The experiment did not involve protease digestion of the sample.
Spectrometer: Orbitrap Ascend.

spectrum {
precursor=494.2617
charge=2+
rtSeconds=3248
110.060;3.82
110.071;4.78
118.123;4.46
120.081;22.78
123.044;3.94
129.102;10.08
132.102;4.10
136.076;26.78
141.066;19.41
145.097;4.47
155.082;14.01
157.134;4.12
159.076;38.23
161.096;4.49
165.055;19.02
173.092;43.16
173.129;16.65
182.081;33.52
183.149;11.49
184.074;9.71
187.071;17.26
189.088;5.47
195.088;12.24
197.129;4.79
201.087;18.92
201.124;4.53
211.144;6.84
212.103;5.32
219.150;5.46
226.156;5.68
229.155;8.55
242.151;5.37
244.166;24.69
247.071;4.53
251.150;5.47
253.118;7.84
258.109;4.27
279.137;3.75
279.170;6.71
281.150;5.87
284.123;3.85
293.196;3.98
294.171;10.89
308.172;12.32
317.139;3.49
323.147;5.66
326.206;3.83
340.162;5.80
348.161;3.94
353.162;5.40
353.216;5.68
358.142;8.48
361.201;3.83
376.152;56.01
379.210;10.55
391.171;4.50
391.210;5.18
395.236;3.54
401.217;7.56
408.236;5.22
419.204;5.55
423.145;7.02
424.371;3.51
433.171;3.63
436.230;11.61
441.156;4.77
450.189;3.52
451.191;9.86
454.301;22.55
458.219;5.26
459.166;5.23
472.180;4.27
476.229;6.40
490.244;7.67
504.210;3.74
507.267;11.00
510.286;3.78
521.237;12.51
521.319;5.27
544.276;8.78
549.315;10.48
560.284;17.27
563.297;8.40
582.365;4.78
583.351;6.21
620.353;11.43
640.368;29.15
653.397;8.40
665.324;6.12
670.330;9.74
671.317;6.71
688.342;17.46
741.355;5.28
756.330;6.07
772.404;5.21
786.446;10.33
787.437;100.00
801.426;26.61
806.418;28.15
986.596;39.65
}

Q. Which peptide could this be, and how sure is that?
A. AEFGEPLPK (99%)

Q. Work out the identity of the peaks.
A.
120.081,immonium F
129.102,y1-H2O
173.092,a2
201.087,b2
226.156,y2-H2O
244.166,y2
284.123,internal GEP
348.161,b3
454.301,y4
583.351,y5
640.368,y6
787.437,y7
Likely interfering peptide: GELQGHLAY [z=2] - y1 182.081, b2 187.071, y2 253.118, y5 560.284, y6 688.342, y7 801.426, b8 806.418